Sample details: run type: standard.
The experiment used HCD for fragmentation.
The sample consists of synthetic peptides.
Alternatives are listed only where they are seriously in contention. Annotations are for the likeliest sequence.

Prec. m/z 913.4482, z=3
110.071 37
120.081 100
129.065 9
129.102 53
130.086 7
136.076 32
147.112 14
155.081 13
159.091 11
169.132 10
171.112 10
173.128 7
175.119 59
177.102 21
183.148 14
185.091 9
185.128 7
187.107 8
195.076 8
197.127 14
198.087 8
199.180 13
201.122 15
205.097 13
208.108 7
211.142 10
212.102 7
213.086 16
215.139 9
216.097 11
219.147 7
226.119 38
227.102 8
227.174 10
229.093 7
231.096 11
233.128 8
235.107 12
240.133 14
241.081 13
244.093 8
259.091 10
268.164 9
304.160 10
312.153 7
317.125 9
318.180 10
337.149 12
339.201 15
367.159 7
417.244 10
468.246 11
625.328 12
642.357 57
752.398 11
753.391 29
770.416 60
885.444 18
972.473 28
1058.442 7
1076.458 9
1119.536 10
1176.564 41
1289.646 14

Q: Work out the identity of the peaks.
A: 120.081 -> immonium F, 171.112 -> internal-LG, 175.119 -> y1, 177.102 -> internal-GF-CO, 198.087 -> internal-TN-H2O, 199.180 -> internal-LL-CO, 205.097 -> internal-GF, 216.097 -> internal-TN, 226.119 -> internal-QP, 227.174 -> internal-LL, 229.093 -> internal-NN, 231.096 -> a2, 235.107 -> internal-FS, 241.081 -> b2-H2O, 244.093 -> internal-DQ, 259.091 -> b2, 304.160 -> y2, 318.180 -> internal-GFL, 339.201 -> internal-PQL, 417.244 -> y3, 468.246 -> internal-PQLE, 625.328 -> y5-NH3, 642.357 -> y5, 752.398 -> y6-H2O, 753.391 -> y6-NH3, 770.416 -> y6, 885.444 -> y7, 972.473 -> y8, 1058.442 -> b10-H2O, 1076.458 -> b10, 1119.536 -> y9, 1176.564 -> y10, 1289.646 -> y11

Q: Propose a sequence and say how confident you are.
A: EETNNSSEKGFLLLGFSDQPQLER
Confidence in the match: 99%
Close rivals: nothing close

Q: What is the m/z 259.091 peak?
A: That's b2 at m/z 259.091, in other words the first 2 residues (EE), charge 1+.